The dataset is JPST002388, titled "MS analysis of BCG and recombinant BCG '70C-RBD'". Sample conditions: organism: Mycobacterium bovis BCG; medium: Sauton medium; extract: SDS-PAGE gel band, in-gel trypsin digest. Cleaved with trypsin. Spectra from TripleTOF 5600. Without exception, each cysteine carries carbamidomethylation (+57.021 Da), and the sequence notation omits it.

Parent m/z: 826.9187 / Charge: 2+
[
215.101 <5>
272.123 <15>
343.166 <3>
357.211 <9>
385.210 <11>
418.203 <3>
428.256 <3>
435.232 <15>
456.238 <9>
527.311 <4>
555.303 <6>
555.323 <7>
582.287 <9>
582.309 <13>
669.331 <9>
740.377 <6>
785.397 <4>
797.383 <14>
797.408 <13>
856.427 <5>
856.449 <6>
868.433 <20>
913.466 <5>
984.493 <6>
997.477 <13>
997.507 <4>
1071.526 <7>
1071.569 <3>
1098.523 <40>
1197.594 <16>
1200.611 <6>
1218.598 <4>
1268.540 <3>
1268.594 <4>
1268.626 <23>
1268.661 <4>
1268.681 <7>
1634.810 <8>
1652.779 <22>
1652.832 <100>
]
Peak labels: b2 (215.101), b3 (272.123), a4 (357.211), b4 (385.210), y3-NH3 (418.203), y3 (435.232), b5 (456.238), b6 (555.323), y4 (582.309), y5 (669.331), y6 (740.377), b8 (785.397), y7 (797.383), b9 (856.449), y8 (868.433), b10 (913.466), b11 (984.493), y9 (997.477), b12 (1071.526), y10 (1098.523), y11 (1197.594), b13-H2O (1200.611), b13 (1218.598), y12 (1268.626), prec (1652.832)
Best hit: DVGIAVTEAGASFPYR (firm, 99%)
Modified residues: none
Error: +1.4 ppm
Backbone bonds with an ion: 12 of 15
Observed mass: 1651.823 Da
Residues the ladder does not order: D1-V2, P14-R16